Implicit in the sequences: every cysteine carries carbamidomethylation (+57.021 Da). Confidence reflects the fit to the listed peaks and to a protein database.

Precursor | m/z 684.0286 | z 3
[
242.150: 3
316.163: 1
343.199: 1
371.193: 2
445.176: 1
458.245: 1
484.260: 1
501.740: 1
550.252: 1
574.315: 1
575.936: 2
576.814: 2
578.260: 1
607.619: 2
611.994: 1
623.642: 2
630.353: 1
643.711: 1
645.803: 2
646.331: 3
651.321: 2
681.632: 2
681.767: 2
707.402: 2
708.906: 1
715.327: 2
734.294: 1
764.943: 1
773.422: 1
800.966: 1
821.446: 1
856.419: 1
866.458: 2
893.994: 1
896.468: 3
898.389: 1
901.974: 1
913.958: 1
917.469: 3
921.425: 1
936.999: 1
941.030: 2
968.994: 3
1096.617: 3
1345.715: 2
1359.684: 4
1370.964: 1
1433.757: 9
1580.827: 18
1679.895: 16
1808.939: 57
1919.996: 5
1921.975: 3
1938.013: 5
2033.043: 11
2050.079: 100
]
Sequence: IQEVFSSYK(hib)FNHLVPR
Estimated confidence: 35%
Neutral mass: 2049.064 Da
Peak identities: {"y9²⁺": 630.353, "y11": 1433.757, "y12": 1580.827, "y13": 1679.895, "y14": 1808.939, "y15²⁺": 968.994, "b2": 242.150, "b3": 371.193, "a3": 343.199, "precursor": 2050.079}

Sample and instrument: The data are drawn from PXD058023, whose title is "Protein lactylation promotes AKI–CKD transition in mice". Taxon: Mus musculus. Kidney tissue ground in liquid nitrogen and lysed in 8 M urea with deacetylase inhibitors (NAM, TSA). Proteins reduced with DTT, alkylated with iodoacetamide and digested with trypsin. Lactyl-lysine peptides enriched, analysed by LC-MS/MS on a timsTOF Pro. Sample conditions: material: kidney. The sample was digested using trypsin. The data come from timsTOF Pro. Multiply charged fragments may be listed at their singly charged m/z, since the data were charge-deconvoluted.